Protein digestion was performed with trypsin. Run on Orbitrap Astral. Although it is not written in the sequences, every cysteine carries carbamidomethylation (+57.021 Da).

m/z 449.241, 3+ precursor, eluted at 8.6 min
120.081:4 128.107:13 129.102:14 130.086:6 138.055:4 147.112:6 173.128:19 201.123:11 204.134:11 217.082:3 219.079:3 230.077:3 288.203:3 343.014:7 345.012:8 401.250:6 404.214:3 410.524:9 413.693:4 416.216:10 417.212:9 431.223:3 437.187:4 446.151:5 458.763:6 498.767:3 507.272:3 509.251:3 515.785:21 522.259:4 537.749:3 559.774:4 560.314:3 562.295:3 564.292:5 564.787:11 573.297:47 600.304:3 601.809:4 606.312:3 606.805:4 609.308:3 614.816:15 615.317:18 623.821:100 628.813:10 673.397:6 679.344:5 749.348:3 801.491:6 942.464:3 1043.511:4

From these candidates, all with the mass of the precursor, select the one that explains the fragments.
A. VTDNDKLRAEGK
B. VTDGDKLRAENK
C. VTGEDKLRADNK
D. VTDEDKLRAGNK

A - VTDNDKLRAEGK. Matched b and y ions stand at 14 for A, 6 for B, 5 for C and 6 for D.

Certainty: 0.99
What each peak is: [(129.102, "y1-18"), (130.086, "y1-17"), (147.112, "y1"), (173.128, "a2"), (201.123, "b2"), (204.134, "y2"), (217.082, "int TD"), (230.077, "int DN"), (401.250, "y7(2+)"), (404.214, "y4"), (416.216, "y11(3+)"), (446.151, "int TDND"), (458.763, "y8(2+)"), (507.272, "b9(2+)"), (515.785, "y9(2+)"), (560.314, "y5"), (564.292, "y10-18(2+)"), (564.787, "y10-17(2+)"), (573.297, "y10(2+)"), (600.304, "b11(2+)"), (614.816, "y11-18(2+)"), (615.317, "y11-18(2+)+i"), (623.821, "y11(2+)"), (673.397, "y6"), (801.491, "y7")]